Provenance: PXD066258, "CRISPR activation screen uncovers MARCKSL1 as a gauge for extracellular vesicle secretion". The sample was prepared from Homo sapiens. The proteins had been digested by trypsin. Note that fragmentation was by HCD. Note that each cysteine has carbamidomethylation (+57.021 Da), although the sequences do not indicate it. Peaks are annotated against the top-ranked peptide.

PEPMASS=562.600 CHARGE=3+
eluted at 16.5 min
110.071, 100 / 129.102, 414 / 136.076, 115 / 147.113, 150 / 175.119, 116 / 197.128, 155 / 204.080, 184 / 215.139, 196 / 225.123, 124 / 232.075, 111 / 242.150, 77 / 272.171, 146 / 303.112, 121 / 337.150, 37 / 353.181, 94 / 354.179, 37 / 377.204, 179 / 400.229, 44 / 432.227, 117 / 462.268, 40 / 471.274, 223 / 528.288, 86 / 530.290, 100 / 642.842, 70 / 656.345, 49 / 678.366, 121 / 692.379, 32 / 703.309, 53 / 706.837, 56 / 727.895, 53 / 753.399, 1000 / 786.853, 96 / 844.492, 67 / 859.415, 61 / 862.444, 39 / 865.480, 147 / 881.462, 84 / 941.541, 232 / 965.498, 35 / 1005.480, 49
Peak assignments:
175.119	y1 +R
1005.480	y9
706.837	y13²⁺
786.853	y14²⁺ +C
110.071	immonium H
Leading candidate: ICAQAHCGAGDELKR 0.90
Explained intensity: 8%; Bond coverage: 4 of 14; Protein match: Erythroid differentiation-related factor 1 (EDRF1, Q3B7T1); Stretches of unproven order: A3-H6, C7-K14